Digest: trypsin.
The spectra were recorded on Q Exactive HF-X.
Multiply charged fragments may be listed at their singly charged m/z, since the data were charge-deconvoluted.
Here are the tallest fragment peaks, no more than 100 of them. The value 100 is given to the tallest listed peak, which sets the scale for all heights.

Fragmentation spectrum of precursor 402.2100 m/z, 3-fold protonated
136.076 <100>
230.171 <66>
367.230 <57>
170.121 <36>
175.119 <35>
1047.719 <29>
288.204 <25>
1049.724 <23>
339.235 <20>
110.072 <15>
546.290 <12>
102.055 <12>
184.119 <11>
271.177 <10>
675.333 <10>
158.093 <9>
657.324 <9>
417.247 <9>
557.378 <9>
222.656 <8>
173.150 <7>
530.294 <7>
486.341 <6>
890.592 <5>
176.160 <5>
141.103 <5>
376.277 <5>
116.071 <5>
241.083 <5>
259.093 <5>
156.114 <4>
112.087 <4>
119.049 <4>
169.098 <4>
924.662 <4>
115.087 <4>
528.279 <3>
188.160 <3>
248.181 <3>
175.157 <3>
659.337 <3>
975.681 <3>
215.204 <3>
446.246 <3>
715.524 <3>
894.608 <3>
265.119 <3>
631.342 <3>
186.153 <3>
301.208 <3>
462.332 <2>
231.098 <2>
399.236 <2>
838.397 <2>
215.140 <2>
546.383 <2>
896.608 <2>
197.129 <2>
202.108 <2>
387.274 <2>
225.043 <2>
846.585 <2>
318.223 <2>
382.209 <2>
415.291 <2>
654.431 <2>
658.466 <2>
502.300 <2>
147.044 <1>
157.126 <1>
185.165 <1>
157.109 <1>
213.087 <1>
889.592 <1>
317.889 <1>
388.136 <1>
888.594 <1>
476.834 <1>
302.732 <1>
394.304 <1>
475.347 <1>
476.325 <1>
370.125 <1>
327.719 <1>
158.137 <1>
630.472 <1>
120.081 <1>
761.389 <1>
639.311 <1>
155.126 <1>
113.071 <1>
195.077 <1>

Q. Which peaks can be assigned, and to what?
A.
m/z 175.119: y1
m/z 288.204: y2
m/z 417.247: y3
m/z 546.290: y4
m/z 675.333: y5
m/z 838.397: y6
m/z 367.230: b1
m/z 184.119: b1 2+
m/z 530.294: b2
m/z 659.337: b3
m/z 157.109: y1-H2O
m/z 158.093: y1-NH3
m/z 271.177: y2-NH3
m/z 399.236: y3-H2O
m/z 528.279: y4-H2O
m/z 657.324: y5-H2O
m/z 339.235: a1
m/z 502.300: a2
m/z 631.342: a3
m/z 231.098: int. EE-CO
m/z 241.083: int. EE-H2O
m/z 259.093: int. EE
m/z 370.125: int. EEE-H2O
m/z 388.136: int. EEE
m/z 102.055: Imm-E
m/z 110.072: Imm-H
m/z 112.087: Imm-R-NH3
m/z 136.076: Imm-Y
m/z 230.171: intact tag

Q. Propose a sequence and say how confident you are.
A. [+229.1629]-HYEEELR
Confidence: 99%